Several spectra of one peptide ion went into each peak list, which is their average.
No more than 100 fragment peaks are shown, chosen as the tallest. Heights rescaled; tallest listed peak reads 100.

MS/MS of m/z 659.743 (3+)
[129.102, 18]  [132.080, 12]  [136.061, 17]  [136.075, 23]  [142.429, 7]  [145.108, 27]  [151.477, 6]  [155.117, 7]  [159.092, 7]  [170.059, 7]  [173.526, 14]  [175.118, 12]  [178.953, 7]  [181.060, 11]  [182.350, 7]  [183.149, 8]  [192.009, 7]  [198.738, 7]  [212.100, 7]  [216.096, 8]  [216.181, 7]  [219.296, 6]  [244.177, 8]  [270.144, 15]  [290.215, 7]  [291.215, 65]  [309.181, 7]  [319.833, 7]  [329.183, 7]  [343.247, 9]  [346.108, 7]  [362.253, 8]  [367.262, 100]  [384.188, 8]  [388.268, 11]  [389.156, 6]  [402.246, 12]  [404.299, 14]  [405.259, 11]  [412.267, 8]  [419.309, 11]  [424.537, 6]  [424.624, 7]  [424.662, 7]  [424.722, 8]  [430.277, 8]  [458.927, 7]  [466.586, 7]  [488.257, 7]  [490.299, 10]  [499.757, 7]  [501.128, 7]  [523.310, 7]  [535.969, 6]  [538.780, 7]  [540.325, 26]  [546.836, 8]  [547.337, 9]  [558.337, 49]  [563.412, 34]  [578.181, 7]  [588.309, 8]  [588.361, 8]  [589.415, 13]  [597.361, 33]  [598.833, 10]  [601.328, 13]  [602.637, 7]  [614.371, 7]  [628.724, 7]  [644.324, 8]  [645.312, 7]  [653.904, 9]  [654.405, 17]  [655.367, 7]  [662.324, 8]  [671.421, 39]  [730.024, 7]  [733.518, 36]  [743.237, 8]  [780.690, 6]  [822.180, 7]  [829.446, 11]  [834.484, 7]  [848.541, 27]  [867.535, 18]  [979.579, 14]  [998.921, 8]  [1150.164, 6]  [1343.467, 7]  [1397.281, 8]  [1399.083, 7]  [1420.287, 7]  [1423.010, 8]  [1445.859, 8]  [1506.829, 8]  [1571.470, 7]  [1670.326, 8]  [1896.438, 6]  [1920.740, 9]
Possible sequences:
  (+144.10)-VVSQLLTLMDGLK(+144.10)K(+144.10) [near certain]
Mods: an iTRAQ 4-plex tag on the N-terminus, an iTRAQ 4-plex tag on K13 and an iTRAQ 4-plex tag on K14 | Explained intensity: 46% | Bond coverage: 12 of 13 | Source protein: Putative cell division cycle ATPase (PF07_0047, P46468)
Marked peaks:
- 145.11: intact tag
- 216.10: internal SQ
- 216.18: a1
- 244.18: b1
- 291.22: y1
- 329.18: internal SQL
- 343.25: b2
- 367.26: y4 2+
- 412.27: b3-H2O
- 430.28: b3
- 490.30: y6 2+
- 540.33: b4-H2O
- 546.84: y7 2+
- 547.34: y7 2+ iso1
- 558.34: b4
- 563.41: y2
- 588.36: y8-H2O 2+
- 597.36: y8 2+
- 653.90: y9 2+
- 671.42: b5
- 733.52: y4
- 848.54: y5
- 867.54: y13 2+
- 979.58: y6

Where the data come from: This sample is of Plasmodium falciparum origin. Tandem mass spectra were obtained by HCD.